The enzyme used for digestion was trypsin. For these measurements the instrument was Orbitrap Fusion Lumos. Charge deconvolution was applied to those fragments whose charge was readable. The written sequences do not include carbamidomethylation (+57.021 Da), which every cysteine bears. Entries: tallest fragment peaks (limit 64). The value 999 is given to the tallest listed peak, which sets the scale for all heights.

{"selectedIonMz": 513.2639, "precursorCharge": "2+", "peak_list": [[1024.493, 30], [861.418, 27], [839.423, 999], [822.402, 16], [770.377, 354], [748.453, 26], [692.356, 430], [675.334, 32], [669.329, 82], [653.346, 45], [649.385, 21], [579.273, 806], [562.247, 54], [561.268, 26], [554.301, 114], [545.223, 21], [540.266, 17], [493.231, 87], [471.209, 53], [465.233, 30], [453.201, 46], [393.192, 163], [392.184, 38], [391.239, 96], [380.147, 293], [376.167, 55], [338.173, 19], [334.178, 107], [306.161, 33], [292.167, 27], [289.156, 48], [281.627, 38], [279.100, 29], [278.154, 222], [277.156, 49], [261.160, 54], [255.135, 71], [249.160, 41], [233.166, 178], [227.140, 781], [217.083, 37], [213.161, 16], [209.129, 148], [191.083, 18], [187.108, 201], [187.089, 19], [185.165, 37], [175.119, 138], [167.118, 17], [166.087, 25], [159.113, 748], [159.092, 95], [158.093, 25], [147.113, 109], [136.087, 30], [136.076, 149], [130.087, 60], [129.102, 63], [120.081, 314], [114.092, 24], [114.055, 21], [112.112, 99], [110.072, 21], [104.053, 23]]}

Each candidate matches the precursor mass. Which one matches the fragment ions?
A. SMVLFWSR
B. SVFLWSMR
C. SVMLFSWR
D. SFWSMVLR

Option: B; peptide: SVFLWSMR. How many b and y ions match? 1 for A, 8 for B, 3 for C and 1 for D.

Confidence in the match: 99%
Marked peaks: 175.119 y1, 306.161 y2, 393.192 y3, 579.273 y4, 692.356 y5, 839.423 y6, 187.108 b2, 334.178 b3, 158.093 y1-NH3, 376.167 y3-NH3, 562.247 y4-NH3, 281.627 y4-NH3^2+, 675.334 y5-NH3, 822.402 y6-NH3, 159.113 a2, 233.166 internal FL-CO, 261.160 internal FL, 104.053 immonium M, 120.081 immonium F, 159.092 immonium W